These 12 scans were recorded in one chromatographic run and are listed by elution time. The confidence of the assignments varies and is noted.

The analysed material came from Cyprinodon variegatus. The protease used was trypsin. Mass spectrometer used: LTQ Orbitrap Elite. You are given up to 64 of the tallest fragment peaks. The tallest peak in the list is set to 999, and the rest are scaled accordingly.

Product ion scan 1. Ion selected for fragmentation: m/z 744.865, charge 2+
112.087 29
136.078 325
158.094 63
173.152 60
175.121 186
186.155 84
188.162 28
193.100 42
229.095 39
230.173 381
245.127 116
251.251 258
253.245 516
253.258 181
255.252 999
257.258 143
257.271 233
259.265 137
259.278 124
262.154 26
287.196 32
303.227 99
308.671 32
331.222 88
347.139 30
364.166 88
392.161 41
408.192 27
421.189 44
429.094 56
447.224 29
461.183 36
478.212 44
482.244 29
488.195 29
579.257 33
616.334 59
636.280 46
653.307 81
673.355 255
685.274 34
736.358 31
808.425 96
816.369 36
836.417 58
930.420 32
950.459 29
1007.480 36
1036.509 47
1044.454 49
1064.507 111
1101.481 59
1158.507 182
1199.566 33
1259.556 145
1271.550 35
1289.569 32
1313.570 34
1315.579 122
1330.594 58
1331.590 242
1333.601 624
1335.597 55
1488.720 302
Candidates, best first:
- [TMT6plex]-TGGGGGGYGGGGYSR (confidence 0.90)
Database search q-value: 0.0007 | Neutral mass: 1487.715 Da
Peak identities: 112.087 [imm R-NH3] | 136.078 [imm Y] | 158.094 [y1-NH3] | 175.121 [y1] | 229.095 [internal GGGG] | 230.173 [whole tag] | 245.127 [y2-NH3] | 262.154 [y2] | 303.227 [a1] | 331.222 [b1] | 408.192 [y3-NH3] | 482.244 [y4] | 579.257 [y6-NH3] | 616.334 [b6] | 636.280 [y7-NH3] | 653.307 [y7] | 673.355 [b7] | 736.358 [precursor-NH3^2] | 808.425 [a8] | 816.369 [y8] | 836.417 [b8] | 930.420 [y10] | 950.459 [b10] | 1007.480 [b11] | 1036.509 [a12] | 1044.454 [y12] | 1064.507 [b12] | 1101.481 [y13] | 1158.507 [y14] | 1488.720 [precursor]

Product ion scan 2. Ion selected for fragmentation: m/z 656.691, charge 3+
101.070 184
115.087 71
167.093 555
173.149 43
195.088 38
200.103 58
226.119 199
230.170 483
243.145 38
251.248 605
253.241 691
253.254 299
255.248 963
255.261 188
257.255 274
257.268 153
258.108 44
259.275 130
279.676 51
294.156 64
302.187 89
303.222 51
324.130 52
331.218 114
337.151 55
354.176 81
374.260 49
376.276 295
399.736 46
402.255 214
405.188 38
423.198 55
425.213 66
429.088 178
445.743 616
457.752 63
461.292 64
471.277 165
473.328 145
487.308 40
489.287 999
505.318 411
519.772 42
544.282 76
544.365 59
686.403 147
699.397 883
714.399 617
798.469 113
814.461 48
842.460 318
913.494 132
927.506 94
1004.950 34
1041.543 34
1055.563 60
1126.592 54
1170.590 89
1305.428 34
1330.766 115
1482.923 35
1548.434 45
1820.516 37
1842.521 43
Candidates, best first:
- [TMT6plex]-TASPQQAQEVH[Carbamidomethyl]EK[TMT6plex] (confidence 0.75)
- none of these (confidence 0.25)
Neutral mass: 1967.051 Da
Peak identities: 101.070 [imm Q] | 200.103 [internal QA] | 226.119 [internal PQ] | 230.170 [whole tag] | 258.108 [internal QE] | 294.156 [internal VH[Carbamidomethyl]] | 303.222 [a1] | 324.130 [internal H[Carbamidomethyl]E] | 331.218 [b1] | 354.176 [internal PQQ] | 374.260 [a2] | 376.276 [y1] | 399.736 [y4^2] | 402.255 [b2] | 405.188 [internal EVH[Carbamidomethyl]-H2O] | 423.198 [internal EVH[Carbamidomethyl]] | 425.213 [internal PQQA] | 461.292 [a3] | 471.277 [b3-H2O] | 487.308 [y2-H2O] | 489.287 [b3] | 505.318 [y2] | 519.772 [y6-NH3^2] | 686.403 [a5] | 699.397 [y3] | 714.399 [b5] | 798.469 [y4] | 814.461 [a6] | 842.460 [b6] | 913.494 [b7] | 927.506 [y5] | 1041.543 [b8] | 1055.563 [y6] | 1126.592 [y7] | 1170.590 [b9]

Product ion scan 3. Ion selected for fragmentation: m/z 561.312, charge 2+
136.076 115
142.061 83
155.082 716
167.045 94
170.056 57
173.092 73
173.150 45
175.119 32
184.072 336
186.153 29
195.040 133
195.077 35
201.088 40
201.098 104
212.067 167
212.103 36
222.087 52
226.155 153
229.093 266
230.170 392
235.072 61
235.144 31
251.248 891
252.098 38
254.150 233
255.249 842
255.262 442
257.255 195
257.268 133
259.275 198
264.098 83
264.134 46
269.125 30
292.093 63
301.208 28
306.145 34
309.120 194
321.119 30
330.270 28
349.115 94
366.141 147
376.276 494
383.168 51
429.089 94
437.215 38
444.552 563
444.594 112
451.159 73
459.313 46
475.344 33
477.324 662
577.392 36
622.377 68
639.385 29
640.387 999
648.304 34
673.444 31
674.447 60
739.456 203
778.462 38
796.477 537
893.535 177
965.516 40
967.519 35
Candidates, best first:
- NNPGVYTK[TMT6plex] (confidence 0.99)
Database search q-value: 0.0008 | Neutral mass: 1120.609 Da
Peak identities: 136.076 [imm Y] | 201.098 [a2] | 212.067 [b2-NH3] | 229.093 [b2] | 230.170 [whole tag] | 254.150 [internal PGV] | 269.125 [internal NPG] | 309.120 [b3-NH3] | 366.141 [b4-NH3] | 376.276 [y1] | 383.168 [b4] | 459.313 [y2-H2O] | 477.324 [y2] | 622.377 [y3-H2O] | 640.387 [y3] | 739.456 [y4] | 778.462 [y5-H2O] | 796.477 [y5] | 893.535 [y6]

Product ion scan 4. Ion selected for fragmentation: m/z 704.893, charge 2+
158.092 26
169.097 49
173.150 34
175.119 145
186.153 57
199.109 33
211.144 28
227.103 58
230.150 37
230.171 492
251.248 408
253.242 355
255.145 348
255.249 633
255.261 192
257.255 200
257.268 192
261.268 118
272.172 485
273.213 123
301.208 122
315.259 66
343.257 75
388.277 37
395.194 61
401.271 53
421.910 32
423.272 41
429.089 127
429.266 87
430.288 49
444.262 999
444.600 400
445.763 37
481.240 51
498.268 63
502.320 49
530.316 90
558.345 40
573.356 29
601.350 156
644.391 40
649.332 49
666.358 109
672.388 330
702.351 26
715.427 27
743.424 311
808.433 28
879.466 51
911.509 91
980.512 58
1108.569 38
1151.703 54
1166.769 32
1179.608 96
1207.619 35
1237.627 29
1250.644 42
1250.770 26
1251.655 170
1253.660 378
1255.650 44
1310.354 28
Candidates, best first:
- [TMT6plex]-AQTAAAPAPEPR (confidence 0.99)
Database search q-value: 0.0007 | Taxon: Cyprinodon variegatus | Neutral mass: 1407.771 Da
Peak identities: 158.092 [y1-NH3] | 175.119 [y1] | 230.171 [whole tag] | 255.145 [y2-NH3] | 272.172 [y2] | 273.213 [a1] | 301.208 [b1] | 395.194 [internal PAPE] | 401.271 [a2] | 429.266 [b2] | 481.240 [y4-NH3] | 498.268 [y4] | 502.320 [a3] | 530.316 [b3] | 573.356 [a4] | 601.350 [b4] | 644.391 [a5] | 649.332 [y6-NH3] | 666.358 [y6] | 672.388 [b5] | 715.427 [a6] | 743.424 [b6] | 808.433 [y8] | 879.466 [y9] | 911.509 [b8] | 980.512 [y10] | 1108.569 [y11]

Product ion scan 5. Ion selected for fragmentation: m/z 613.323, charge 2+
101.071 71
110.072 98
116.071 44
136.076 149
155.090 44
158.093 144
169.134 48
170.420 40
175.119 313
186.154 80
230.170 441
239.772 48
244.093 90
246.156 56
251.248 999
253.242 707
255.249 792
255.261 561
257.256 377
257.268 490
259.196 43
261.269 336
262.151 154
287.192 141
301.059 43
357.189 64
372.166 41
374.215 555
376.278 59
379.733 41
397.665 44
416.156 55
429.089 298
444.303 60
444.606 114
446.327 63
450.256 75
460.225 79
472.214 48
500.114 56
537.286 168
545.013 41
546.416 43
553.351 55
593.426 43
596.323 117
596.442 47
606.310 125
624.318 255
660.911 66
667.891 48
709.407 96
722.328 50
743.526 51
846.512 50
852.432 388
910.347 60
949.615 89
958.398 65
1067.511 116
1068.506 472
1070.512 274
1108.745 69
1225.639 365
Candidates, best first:
- [TMT6plex]-GYSSLDQAR (confidence 0.99)
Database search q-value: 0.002 | Taxon: Cyprinodon variegatus | Neutral mass: 1224.631 Da
Peak identities: 101.071 [imm Q] | 136.076 [imm Y] | 158.093 [y1-NH3] | 175.119 [y1] | 230.170 [whole tag] | 246.156 [y2] | 259.196 [a1] | 287.192 [b1] | 357.189 [y3-NH3] | 374.215 [y3] | 450.256 [b2] | 472.214 [y4-NH3] | 537.286 [b3] | 596.323 [a4] | 606.310 [b4-H2O] | 624.318 [b4] | 852.432 [b6] | 1225.639 [precursor]

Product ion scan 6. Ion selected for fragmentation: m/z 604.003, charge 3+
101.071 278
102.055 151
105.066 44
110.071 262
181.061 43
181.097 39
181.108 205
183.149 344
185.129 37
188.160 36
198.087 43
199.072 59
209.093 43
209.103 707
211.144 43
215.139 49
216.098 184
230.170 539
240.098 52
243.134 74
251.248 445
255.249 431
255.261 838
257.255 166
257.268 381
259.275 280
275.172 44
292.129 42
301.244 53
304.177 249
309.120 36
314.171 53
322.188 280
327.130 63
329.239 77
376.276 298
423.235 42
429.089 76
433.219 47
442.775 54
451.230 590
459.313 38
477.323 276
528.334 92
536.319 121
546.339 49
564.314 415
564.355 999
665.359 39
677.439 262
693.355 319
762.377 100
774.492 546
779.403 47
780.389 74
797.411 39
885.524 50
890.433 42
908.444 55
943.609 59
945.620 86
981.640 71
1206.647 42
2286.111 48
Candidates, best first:
- HAIELESQQPISTK[TMT6plex] (confidence 0.99)
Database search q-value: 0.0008 | Neutral mass: 1808.987 Da
Peak identities: 101.071 [imm Q] | 102.055 [imm E] | 110.071 [imm H] | 181.108 [a2] | 183.149 [internal PI-CO] | 185.129 [internal AI] | 198.087 [internal SQ-H2O] | 209.103 [b2] | 211.144 [internal PI] | 215.139 [internal IE-CO] | 216.098 [internal SQ] | 230.170 [whole tag] | 243.134 [internal IE] | 304.177 [b3-H2O] | 314.171 [internal AIE] | 322.188 [b3] | 376.276 [y1] | 423.235 [a4] | 433.219 [b4-H2O] | 442.775 [y6-H2O^2] | 451.230 [b4] | 459.313 [y2-H2O] | 477.323 [y2] | 536.319 [a5] | 546.339 [y3-H2O] | 564.314 [b5] | 564.355 [y3] | 665.359 [a6] | 677.439 [y4] | 693.355 [b6] | 762.377 [b7-H2O] | 774.492 [y5] | 780.389 [b7] | 885.524 [y6-NH3] | 890.433 [b8-H2O] | 908.444 [b8]

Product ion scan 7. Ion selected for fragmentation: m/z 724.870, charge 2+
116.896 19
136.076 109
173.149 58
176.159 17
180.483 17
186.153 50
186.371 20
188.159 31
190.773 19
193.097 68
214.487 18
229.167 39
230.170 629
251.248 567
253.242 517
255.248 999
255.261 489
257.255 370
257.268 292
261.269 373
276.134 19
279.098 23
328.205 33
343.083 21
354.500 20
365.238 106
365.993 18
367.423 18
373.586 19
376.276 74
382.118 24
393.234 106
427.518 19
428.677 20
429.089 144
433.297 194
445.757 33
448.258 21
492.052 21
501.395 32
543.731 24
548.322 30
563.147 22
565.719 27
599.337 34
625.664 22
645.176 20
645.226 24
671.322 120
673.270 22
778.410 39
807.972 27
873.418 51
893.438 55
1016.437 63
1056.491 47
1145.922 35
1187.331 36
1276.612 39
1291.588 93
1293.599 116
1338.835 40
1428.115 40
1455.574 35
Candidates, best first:
- [TMT6plex]-YYDTEN[Deamidated]GK[TMT6plex] (confidence 0.80)
- none of these (confidence 0.20)
Neutral mass: 1447.725 Da
Peak identities: 136.076 [imm Y] | 230.170 [whole tag] | 365.238 [a1] | 376.276 [y1] | 393.234 [b1] | 433.297 [y2] | 548.322 [y3] | 671.322 [b3] | 778.410 [y5] | 893.438 [y6] | 1016.437 [b6] | 1056.491 [y7]

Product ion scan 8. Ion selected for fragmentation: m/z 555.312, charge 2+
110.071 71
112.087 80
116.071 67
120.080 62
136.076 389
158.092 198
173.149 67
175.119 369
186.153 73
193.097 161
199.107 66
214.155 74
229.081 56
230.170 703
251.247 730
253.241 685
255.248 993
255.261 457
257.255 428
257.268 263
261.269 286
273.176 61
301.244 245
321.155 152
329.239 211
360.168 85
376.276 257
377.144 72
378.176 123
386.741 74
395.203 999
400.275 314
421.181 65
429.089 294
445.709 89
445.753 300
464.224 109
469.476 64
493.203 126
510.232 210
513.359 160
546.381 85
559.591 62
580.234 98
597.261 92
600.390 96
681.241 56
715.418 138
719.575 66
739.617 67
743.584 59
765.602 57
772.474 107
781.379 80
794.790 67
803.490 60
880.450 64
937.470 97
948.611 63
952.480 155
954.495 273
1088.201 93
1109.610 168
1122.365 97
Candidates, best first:
- [TMT6plex]-VAISN[Deamidated]GYR (confidence 0.99)
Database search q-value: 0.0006 | Taxon: Cyprinodon variegatus | Neutral mass: 1108.609 Da
Peak identities: 112.087 [imm R-NH3] | 136.076 [imm Y] | 158.092 [y1-NH3] | 175.119 [y1] | 230.170 [whole tag] | 301.244 [a1] | 321.155 [y2-NH3] | 329.239 [b1] | 378.176 [y3-NH3] | 395.203 [y3] | 400.275 [b2] | 493.203 [y4-NH3] | 510.232 [y4] | 513.359 [b3] | 580.234 [y5-NH3] | 597.261 [y5] | 600.390 [b4] | 715.418 [b5] | 781.379 [y7] | 1109.610 [precursor]

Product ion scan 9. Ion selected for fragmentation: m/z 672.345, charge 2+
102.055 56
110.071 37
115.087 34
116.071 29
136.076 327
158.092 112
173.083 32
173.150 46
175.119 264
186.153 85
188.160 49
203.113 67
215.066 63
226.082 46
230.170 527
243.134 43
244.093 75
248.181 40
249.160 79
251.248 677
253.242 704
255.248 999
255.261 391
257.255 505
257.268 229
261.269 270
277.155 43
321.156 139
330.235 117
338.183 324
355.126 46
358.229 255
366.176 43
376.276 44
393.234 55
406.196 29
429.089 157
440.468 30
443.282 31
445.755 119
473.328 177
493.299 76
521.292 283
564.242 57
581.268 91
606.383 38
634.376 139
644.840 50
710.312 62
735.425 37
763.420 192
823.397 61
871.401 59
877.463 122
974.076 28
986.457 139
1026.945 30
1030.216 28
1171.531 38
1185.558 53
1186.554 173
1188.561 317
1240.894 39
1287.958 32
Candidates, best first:
- [TMT6plex]-QYLENEYR (confidence 0.99)
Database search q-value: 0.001 | Taxon: Cyprinodon variegatus | Neutral mass: 1342.675 Da
Peak identities: 102.055 [imm E] | 136.076 [imm Y] | 158.092 [y1-NH3] | 175.119 [y1] | 230.170 [whole tag] | 321.156 [y2-NH3] | 330.235 [a1] | 338.183 [y2] | 358.229 [b1] | 406.196 [internal YLE] | 493.299 [a2] | 521.292 [b2] | 564.242 [y4-NH3] | 581.268 [y4] | 606.383 [a3] | 634.376 [b3] | 710.312 [y5] | 735.425 [a4] | 763.420 [b4] | 823.397 [y6] | 877.463 [b5] | 986.457 [y7]

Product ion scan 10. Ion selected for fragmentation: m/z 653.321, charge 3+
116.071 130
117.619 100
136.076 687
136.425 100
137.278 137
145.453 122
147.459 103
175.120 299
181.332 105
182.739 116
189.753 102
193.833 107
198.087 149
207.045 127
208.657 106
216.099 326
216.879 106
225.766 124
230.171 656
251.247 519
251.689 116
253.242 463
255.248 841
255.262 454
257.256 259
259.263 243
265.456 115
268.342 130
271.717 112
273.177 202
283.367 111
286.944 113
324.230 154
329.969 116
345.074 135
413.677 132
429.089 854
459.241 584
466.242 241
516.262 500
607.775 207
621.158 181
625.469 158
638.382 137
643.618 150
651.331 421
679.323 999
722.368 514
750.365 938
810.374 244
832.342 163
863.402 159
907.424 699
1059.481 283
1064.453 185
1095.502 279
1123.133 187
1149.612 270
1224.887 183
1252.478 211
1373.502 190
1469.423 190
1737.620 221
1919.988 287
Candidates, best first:
- [TMT6plex]-NN[Deamidated]GYAISTPTNEQYR (confidence 0.80)
- [TMT6plex]-N[Deamidated]NGYAISTPTNEQYR (confidence 0.15)
Same sequence; the site is what is uncertain.
Taxon: Cyprinodon variegatus | Neutral mass: 1956.941 Da
Peak identities (first sequence): 136.076 [imm Y] | 175.120 [y1] | 230.171 [whole tag] | 459.241 [b2] | 466.242 [y3] | 516.262 [b3] | 651.331 [a4] | 679.323 [b4] | 722.368 [a5] | 750.365 [b5] | 810.374 [y6] | 907.424 [y7] | 1095.502 [y9]

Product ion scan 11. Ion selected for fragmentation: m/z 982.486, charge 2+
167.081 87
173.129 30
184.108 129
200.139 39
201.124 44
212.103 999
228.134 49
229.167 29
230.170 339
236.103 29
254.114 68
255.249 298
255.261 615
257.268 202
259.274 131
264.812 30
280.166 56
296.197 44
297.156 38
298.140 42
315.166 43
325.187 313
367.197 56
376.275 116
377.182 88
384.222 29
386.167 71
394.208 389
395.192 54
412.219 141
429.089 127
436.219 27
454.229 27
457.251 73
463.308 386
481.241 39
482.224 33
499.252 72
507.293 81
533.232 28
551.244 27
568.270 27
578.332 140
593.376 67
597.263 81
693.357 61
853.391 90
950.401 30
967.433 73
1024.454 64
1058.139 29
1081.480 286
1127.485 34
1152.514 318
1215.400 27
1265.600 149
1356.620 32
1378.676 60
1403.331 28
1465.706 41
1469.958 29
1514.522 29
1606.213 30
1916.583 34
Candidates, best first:
- SSPNLSIIAGGNC[Carbamidomethyl]DDSK[TMT6plex] (confidence 0.99)
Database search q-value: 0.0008 | Neutral mass: 1962.957 Da
Peak identities: 230.170 [whole tag] | 254.114 [b3-H2O] | 297.156 [internal NLS-H2O] | 315.166 [internal NLS] | 325.187 [internal PNL] | 376.275 [y1] | 386.167 [b4] | 412.219 [internal SPNL] | 463.308 [y2] | 481.241 [b5-H2O] | 482.224 [b5-NH3] | 499.252 [b5] | 568.270 [b6-H2O] | 578.332 [y3] | 693.357 [y4] | 853.391 [y5] | 950.401 [y6-NH3] | 967.433 [y6] | 1024.454 [y7] | 1081.480 [y8] | 1152.514 [y9] | 1265.600 [y10] | 1378.676 [y11] | 1465.706 [y12]

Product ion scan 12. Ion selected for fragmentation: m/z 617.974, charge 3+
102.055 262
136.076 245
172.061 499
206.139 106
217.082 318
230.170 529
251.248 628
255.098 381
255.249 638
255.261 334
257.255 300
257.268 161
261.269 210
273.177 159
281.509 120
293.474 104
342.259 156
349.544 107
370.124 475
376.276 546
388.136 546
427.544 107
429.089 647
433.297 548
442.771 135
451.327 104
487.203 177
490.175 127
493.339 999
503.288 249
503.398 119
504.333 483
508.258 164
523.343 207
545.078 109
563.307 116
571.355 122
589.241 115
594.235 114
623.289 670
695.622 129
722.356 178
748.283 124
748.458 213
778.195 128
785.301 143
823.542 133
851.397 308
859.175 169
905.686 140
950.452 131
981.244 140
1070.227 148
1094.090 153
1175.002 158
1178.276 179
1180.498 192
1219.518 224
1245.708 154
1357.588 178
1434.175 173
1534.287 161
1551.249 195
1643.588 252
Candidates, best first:
- [TMT6plex]-YDDVEEAN[Deamidated]YFK[TMT6plex] (confidence 0.60)
- none of these (confidence 0.40)
Neutral mass: 1850.900 Da
Peak identities: 102.055 [imm E] | 136.076 [imm Y] | 230.170 [whole tag] | 376.276 [y1] | 508.258 [b2] | 523.343 [y2] | 623.289 [b3] | 722.356 [b4] | 851.397 [b5]